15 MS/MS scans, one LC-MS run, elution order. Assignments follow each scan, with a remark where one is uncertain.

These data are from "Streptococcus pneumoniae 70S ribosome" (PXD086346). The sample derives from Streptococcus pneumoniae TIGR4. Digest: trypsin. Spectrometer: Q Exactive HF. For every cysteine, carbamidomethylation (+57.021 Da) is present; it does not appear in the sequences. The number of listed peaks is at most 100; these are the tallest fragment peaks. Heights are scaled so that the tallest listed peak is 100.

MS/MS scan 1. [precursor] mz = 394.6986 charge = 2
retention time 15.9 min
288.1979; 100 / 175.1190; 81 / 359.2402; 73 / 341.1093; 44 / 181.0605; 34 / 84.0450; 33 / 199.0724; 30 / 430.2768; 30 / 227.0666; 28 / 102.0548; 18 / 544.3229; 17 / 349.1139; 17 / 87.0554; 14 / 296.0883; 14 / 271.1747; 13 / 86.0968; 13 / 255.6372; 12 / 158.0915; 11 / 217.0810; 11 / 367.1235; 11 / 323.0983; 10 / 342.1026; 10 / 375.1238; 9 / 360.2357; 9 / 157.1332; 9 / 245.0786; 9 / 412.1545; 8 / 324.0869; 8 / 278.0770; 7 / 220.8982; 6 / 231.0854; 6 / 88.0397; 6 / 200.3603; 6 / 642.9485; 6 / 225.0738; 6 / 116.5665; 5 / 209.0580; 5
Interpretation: EDNAAIR, almost certain
Cleavages seen: 5 of 6
Fragment annotation: y1 175.1190, y2 288.1979, y3 359.2402, y4 430.2768, y5 544.3229, b2 245.0786, y1-NH3 158.0915, y2-NH3 271.1747, b2-H2O 227.0666, b3-H2O 341.1093, b4-H2O 412.1545, a1 102.0548, a2 217.0810, immonium E-H2O 84.0450, immonium L/I 86.0968, immonium N 87.0554, immonium D 88.0397

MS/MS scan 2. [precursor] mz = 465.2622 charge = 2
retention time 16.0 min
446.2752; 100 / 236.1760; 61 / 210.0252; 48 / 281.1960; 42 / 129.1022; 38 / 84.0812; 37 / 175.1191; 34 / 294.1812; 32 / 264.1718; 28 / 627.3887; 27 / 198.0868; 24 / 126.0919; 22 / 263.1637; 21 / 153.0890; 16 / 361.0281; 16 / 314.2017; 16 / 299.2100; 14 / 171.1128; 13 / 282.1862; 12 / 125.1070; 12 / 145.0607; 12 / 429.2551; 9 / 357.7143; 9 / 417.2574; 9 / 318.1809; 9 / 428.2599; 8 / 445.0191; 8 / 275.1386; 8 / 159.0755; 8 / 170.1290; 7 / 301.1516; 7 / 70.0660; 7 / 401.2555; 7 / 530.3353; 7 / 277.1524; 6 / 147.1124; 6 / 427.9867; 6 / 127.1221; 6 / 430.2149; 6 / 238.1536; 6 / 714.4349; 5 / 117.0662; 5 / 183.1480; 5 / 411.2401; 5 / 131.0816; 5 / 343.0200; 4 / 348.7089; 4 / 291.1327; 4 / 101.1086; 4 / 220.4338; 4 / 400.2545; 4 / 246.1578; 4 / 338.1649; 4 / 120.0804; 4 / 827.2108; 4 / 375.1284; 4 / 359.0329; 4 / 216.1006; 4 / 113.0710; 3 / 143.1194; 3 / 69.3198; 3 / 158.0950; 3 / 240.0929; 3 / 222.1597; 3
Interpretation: GSASPINKR, almost certain
Cleavages seen: 6 of 8
Fragment annotation: y1 175.1191, y3 417.2574, y4 530.3353, y5 627.3887, y5 2+ 314.2017, y6 714.4349, y6 2+ 357.7143, b2 145.0607, b3 216.1006, y1-NH3 158.0950, y6-H2O 2+ 348.7089, b3-H2O 198.0868, a2 117.0662, immonium P 70.0660, immonium K-NH3 84.0812, immonium K 101.1086

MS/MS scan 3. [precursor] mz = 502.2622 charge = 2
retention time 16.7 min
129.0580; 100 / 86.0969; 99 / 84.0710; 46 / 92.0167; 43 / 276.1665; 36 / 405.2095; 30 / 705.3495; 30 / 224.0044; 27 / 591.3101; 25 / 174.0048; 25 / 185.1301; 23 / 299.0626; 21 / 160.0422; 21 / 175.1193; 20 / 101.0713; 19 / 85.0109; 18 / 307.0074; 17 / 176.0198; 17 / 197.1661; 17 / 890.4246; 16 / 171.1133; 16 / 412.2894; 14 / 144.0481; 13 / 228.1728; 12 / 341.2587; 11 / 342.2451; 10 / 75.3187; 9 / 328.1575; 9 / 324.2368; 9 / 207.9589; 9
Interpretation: IGQNSVETR, almost certain
Cleavages seen: 6 of 8
Fragment annotation: y1 175.1193, y2 276.1665, y3 405.2095, y5 591.3101, y6 705.3495, b2 171.1133, immonium L/I 86.0969, immonium Q 101.0713

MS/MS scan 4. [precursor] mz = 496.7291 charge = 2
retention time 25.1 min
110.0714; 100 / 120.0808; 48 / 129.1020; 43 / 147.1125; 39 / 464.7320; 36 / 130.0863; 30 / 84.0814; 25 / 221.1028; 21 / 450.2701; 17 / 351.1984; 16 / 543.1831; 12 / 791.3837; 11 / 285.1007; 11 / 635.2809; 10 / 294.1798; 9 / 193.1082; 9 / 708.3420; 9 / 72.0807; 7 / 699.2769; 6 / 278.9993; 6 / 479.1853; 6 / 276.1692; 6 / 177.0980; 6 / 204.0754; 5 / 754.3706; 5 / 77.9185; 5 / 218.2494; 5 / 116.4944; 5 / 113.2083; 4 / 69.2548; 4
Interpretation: HM[Oxidation]EEVGFK, almost certain
Cleavages seen: 5 of 7
Fragment annotation: y1 147.1125, y2 294.1798, y3 351.1984, y4 450.2701, b2 285.1007, b4 543.1831, b6 699.2769, y1-H2O 129.1020, y1-NH3 130.0863, y2-H2O 276.1692, b2-CH4SO 221.1028, b4-CH4SO 479.1853, b6-CH4SO 635.2809, precursor-CH4SO 2+ 464.7320, immonium V 72.0807, immonium K-NH3 84.0814, immonium H 110.0714, immonium F 120.0808

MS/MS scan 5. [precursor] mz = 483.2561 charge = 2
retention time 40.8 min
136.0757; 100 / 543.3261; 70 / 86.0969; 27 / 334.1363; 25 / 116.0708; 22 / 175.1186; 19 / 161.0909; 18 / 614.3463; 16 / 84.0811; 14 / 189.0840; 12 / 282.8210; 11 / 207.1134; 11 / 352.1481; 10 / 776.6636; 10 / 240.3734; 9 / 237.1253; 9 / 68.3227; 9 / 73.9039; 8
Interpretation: STYAPSLAR, almost certain
Cleavages seen: 4 of 8
Fragment annotation: y1 175.1186, y5 543.3261, b2 189.0840, b3 352.1481, b3-H2O 334.1363, a2 161.0909, immonium L/I 86.0969, immonium Y 136.0757

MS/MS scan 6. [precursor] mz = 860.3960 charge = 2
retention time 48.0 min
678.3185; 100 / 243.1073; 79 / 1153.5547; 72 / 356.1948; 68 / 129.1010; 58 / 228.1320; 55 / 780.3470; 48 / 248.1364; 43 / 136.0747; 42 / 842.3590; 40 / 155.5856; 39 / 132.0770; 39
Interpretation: INQFYM[Oxidation]QTSQNMAK, about even
Fragment annotation: y6 678.3185, b2 228.1320, b3 356.1948, y1-H2O 129.1010, immonium Y 136.0747

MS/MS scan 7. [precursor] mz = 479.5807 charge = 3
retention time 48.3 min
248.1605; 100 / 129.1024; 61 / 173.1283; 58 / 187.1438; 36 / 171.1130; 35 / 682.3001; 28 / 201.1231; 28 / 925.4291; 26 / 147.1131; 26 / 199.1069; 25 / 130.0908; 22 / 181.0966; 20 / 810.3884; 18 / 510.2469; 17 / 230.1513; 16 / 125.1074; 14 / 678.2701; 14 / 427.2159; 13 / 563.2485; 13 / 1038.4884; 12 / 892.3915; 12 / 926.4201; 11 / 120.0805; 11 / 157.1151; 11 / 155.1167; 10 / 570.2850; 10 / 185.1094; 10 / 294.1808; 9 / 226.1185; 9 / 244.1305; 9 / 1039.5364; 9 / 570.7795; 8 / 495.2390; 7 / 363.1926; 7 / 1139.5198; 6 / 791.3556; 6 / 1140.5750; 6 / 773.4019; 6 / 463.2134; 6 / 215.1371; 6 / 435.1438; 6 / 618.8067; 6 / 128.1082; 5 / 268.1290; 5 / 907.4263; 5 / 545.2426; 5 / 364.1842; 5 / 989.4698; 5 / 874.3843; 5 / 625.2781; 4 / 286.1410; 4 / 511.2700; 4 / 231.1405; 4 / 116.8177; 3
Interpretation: LSPTIDKGDFDTK, almost certain
Cleavages seen: 10 of 12
Fragment annotation: y1 147.1131, y2 248.1605, y3 363.1926, y4 510.2469, y5 625.2781, y6 682.3001, y7 810.3884, y8 925.4291, y8 2+ 463.2134, y10 2+ 570.2850, y11 2+ 618.8067, b2 201.1231, y1-H2O 129.1024, y2-H2O 230.1513, y8-H2O 907.4263, a2 173.1283, internal-PT-CO 171.1130, internal-PT-H2O 181.0966, internal-TI-CO 187.1438, internal-PT 199.1069, internal-TI 215.1371, internal-DK 244.1305, internal-SPT-H2O 268.1290, internal-SPT 286.1410, internal-PTID 427.2159, immonium F 120.0805

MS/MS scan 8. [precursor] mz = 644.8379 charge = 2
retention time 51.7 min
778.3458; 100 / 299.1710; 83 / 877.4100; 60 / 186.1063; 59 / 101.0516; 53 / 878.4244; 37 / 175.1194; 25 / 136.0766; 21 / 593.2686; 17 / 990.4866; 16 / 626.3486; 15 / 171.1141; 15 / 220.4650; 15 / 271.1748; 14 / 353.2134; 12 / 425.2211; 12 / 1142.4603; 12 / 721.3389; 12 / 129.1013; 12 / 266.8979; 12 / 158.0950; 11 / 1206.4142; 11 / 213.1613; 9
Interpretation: IGQLVGQMASER, about even / LGQLVGQMASER, about even
These differ only by I and L, which have the same mass.
Fragment annotation, assuming the first: y1 175.1194, y5 593.2686, y6 721.3389, y7 778.3458, y8 877.4100, y9 990.4866, b2 171.1141, b3 299.1710, y1-NH3 158.0950, a3 271.1748, internal-LV 213.1613

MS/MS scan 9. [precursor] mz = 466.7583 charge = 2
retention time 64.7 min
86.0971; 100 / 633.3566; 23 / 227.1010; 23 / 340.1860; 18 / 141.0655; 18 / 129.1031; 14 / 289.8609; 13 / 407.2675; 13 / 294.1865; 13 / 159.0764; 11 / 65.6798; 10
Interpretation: ADIPEIFK, highly likely
Cleavages seen: 3 of 7
Fragment annotation: y2 294.1865, y3 407.2675, y5 633.3566, y1-H2O 129.1031, a2 159.0764, internal-PE 227.1010, internal-IPE 340.1860, immonium L/I 86.0971

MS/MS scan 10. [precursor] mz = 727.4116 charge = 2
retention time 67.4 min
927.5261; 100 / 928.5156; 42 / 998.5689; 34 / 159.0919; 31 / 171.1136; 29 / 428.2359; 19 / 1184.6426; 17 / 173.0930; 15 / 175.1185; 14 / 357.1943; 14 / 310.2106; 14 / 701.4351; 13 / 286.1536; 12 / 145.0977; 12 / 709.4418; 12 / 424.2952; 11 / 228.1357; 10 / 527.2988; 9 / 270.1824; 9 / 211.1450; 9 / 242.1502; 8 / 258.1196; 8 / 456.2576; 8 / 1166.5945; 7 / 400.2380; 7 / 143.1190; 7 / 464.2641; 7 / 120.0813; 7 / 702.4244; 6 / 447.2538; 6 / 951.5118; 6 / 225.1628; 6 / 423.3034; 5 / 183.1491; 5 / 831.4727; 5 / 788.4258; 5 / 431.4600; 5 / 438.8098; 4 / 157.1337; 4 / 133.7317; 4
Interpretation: VAVWAPEGVAVVTR, highly likely
Cleavages seen: 6 of 13
Fragment annotation: y1 175.1185, y7 701.4351, y9 927.5261, y9 2+ 464.2641, y10 998.5689, y11 1184.6426, b2 171.1136, b3 270.1824, b4 456.2576, b5 527.2988, a2 143.1190, internal-GVA 228.1357, internal-VW 286.1536, internal-AVW 357.1943, immonium W 159.0919

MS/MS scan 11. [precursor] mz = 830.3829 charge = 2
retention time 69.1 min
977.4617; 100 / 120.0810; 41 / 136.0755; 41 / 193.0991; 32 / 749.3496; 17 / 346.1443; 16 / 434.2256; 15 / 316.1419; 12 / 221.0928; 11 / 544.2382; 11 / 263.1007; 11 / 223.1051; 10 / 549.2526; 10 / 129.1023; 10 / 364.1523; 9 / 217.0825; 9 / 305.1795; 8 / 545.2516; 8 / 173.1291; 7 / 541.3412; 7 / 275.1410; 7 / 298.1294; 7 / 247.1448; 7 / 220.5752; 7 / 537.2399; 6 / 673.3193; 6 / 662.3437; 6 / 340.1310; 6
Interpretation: GYFDTVPMSLDESAK, highly likely
Cleavages seen: 6 of 14
Fragment annotation: y3 305.1795, y4 434.2256, y5 549.2526, y6 662.3437, y9 977.4617, b2 221.0928, y1-H2O 129.1023, a2 193.0991, internal-DT 217.0825, internal-FD 263.1007, internal-FDT 364.1523, immonium F 120.0810, immonium Y 136.0755

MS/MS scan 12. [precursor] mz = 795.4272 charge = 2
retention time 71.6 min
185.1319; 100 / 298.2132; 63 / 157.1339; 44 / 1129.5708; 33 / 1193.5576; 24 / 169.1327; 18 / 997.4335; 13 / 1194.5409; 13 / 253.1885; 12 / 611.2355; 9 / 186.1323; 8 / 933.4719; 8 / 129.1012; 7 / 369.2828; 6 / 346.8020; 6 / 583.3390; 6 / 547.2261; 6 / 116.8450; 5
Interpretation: AILVPVSSLVM[Oxidation]DDSK, highly likely
Cleavages seen: 5 of 14
Fragment annotation: y5 611.2355, y9 997.4335, y11 1193.5576, b2 185.1319, b3 298.2132, y1-H2O 129.1012, y11-CH4SO 1129.5708, a2 157.1339

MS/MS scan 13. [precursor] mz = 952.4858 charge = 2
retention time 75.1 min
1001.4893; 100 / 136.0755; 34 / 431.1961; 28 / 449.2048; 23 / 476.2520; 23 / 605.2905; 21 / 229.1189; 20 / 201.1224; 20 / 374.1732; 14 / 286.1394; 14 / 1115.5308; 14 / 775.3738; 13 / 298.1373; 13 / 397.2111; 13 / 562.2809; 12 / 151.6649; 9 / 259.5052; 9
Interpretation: EVYGVELIPEAVENSQK, highly likely
Cleavages seen: 5 of 16
Fragment annotation: y4 476.2520, y5 605.2905, y9 1001.4893, b2 229.1189, b4 449.2048, b3-H2O 374.1732, b4-H2O 431.1961, a2 201.1224, internal-GVE 286.1394, internal-PEAV 397.2111, immonium Y 136.0755

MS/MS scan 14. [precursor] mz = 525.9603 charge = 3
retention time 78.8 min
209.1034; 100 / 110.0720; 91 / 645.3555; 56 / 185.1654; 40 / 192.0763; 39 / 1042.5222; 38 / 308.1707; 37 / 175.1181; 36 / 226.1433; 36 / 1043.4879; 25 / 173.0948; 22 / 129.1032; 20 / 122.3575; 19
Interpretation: AHVILPYHIELDR, highly likely
Cleavages seen: 5 of 12
Fragment annotation: y1 175.1181, y5 645.3555, y8 1042.5222, b2 209.1034, b3 308.1707, immonium H 110.0720

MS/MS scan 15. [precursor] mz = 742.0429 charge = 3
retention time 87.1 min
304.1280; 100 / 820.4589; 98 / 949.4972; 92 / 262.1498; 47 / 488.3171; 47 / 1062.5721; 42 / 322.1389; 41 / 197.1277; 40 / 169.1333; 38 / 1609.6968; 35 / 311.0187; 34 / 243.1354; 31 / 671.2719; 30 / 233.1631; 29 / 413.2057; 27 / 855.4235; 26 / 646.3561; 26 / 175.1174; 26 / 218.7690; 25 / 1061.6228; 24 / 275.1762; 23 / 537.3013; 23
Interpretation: ASYVPVTDEEALEGFQLLSR, highly likely
Cleavages seen: 7 of 19
Fragment annotation: y1 175.1174, y2 262.1498, y4 488.3171, y7 820.4589, y8 949.4972, y9 1062.5721, b3 322.1389, b3-H2O 304.1280, internal-VP-CO 169.1333, internal-VP 197.1277